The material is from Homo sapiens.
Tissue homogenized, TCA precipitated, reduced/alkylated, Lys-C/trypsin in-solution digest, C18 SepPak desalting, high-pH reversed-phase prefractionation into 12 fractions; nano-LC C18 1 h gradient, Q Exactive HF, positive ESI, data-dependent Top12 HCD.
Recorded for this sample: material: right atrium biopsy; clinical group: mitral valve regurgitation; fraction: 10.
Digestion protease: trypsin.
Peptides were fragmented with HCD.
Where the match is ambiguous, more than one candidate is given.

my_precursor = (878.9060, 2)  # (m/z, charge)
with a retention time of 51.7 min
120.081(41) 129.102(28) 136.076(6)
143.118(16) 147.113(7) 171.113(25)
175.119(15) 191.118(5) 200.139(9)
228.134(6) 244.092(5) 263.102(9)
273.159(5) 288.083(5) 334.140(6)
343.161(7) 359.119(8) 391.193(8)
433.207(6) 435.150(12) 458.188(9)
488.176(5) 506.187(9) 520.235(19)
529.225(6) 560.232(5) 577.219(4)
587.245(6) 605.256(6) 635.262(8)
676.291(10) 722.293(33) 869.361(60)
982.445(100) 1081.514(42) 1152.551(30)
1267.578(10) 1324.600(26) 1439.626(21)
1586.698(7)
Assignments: {"y1 +R": 175.119, "y3 +SE": 391.193, "y4 +E": 520.235, "y5 +D": 635.262, "y6 +S": 722.293, "y7 +F": 869.361, "y8 +L": 982.445, "y9 +V": 1081.514, "y10 +A": 1152.551, "y11 +D": 1267.578, "y12 +G": 1324.600, "y13 +D": 1439.626, "y14 +F": 1586.698, "b2 +VA": 171.113, "b4 +FD": 433.207, "b6 +GD": 605.256, "b7 +A": 676.291, "b6-H2O": 587.245, "a2": 143.118, "GDA internal": 244.092, "FD internal": 263.102, "DGD internal": 288.083, "AFD internal": 334.140, "GDAV internal": 343.161, "DGDA internal": 359.119, "FDGD internal": 435.150, "immonium F": 120.081}
Sequence: VAFDGDAVLFSDESER (confidence 0.99)
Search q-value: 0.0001
Source protein: Cytosolic 5'-nucleotidase 1A (NT5C1A, Q9BXI3)
Taxon: Homo sapiens
Order taken from the database: V1-A2, S14-E15